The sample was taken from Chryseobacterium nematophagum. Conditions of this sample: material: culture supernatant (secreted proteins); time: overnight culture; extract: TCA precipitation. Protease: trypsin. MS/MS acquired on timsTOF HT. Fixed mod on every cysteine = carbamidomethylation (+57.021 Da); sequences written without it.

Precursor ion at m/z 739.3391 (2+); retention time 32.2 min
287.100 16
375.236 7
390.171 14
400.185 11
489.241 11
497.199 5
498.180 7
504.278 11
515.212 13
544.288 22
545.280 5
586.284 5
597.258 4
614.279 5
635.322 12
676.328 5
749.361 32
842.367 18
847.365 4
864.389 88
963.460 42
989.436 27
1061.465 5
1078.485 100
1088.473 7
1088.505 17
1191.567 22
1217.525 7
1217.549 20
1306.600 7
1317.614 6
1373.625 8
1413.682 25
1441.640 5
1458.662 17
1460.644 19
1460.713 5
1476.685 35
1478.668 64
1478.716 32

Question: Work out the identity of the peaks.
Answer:
* 287.100 = b3
* 375.236 = y3
* 400.185 = b4
* 497.199 = b5-18
* 498.180 = b5-17
* 504.278 = y4
* 515.212 = b5
* 586.284 = a6
* 597.258 = b6-17
* 614.279 = b6
* 635.322 = y5
* 749.361 = y6
* 847.365 = y7-17
* 864.389 = y7
* 963.460 = y8
* 1061.465 = y9-17
* 1078.485 = y9
* 1191.567 = y10
* 1306.600 = y11

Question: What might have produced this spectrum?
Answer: NGDIDVDNMEVTR (confidence 99%)